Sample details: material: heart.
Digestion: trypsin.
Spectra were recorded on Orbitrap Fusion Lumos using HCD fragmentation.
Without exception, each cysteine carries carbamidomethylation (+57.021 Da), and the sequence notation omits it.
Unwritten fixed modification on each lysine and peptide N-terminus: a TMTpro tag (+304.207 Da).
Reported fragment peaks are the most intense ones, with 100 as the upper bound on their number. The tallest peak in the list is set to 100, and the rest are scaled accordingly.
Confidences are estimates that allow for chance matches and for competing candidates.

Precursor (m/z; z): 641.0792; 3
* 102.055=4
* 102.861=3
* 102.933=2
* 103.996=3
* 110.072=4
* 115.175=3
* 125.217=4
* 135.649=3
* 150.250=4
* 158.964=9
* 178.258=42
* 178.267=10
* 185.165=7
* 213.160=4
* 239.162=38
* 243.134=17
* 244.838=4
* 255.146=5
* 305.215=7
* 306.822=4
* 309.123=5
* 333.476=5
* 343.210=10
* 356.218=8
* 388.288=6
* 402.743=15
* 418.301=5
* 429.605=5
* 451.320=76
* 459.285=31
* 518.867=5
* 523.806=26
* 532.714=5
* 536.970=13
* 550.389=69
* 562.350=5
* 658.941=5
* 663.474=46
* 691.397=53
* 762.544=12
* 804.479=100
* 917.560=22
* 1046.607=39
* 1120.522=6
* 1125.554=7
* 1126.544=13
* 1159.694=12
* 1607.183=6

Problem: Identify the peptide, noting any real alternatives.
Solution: {"ISGEIIELVLVK": "secure, 99%"}

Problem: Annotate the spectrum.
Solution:
  804.479 b5
  451.320 y1
  550.389 y2
  691.397 b4
  663.474 y3
  1046.607 b7
  917.560 b6
  243.134 internal EI
  762.544 y4
  1159.694 b8
  356.218 internal EII
  305.215 tag ion
  185.165 internal LV-CO
  562.350 b3
  418.301 b1
  213.160 internal LV
  102.055 immonium E

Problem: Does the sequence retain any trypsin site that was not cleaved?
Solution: None.